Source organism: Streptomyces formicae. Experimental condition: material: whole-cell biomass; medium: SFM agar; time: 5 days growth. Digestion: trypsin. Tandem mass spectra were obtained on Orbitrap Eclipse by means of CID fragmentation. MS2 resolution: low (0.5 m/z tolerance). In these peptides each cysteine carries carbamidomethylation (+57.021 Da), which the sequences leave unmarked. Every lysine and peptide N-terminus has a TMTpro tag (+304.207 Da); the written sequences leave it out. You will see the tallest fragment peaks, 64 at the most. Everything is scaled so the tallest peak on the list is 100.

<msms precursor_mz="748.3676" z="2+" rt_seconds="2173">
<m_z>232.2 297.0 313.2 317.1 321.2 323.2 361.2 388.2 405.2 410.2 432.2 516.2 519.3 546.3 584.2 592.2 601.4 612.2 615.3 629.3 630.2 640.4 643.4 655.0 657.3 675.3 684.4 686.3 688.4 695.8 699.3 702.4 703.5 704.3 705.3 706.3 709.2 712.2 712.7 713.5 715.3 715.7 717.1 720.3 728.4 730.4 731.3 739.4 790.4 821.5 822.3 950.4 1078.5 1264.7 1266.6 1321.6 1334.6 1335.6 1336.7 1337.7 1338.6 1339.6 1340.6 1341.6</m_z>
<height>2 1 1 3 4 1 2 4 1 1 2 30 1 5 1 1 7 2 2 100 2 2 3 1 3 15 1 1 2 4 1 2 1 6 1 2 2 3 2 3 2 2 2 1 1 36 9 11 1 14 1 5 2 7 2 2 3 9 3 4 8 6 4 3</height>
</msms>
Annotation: y2 +GR 232.2, y6 546.3, y7 +E 675.3, b5 706.3, b6 +D 821.5, b7 +E 950.4, b11 1264.7, y7-18 657.3, precursor-18^2 739.4, b6 M+1 822.3
Potential peptides:
1) GSGSIDEGAGEGR [99%]
Theoretical neutral mass: 1494.7235 Da
Intensity explained: 18%
Bond coverage: 4 of 12
Taxon: Streptomyces formicae
Residues the ladder does not order: G1-I5, G8-E11, G12-R13